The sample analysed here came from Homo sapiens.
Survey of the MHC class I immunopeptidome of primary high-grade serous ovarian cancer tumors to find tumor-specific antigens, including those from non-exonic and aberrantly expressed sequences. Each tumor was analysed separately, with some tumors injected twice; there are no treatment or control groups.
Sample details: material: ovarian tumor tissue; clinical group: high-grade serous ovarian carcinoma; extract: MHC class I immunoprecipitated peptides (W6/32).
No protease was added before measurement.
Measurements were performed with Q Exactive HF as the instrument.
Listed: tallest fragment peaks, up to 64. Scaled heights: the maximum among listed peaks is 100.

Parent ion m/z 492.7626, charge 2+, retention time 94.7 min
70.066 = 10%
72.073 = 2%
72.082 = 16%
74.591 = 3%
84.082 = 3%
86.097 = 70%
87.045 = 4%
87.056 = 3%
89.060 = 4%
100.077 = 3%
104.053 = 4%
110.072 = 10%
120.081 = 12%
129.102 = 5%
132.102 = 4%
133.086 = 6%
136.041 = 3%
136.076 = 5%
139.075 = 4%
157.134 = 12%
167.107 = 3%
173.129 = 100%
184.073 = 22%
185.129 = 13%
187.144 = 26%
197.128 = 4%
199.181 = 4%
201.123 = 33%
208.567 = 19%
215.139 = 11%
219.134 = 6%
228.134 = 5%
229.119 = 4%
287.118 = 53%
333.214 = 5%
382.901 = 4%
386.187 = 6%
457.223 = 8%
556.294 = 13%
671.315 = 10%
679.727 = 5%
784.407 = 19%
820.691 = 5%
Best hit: SLLDVAVHM
Chance of being right: 0.99
Modifications: none; Mass error: -0.4 ppm; Taxon: Homo sapiens; Precursor neutral mass: 983.511 Da
Peak assignments:
72.082  imm. V
86.097  imm. L/I
104.053  imm. M
110.072  imm. H
173.129  a2
201.123  b2
229.119  y4^2
287.118  y2
386.187  y3
457.223  y4
556.294  y5
671.315  y6
784.407  y7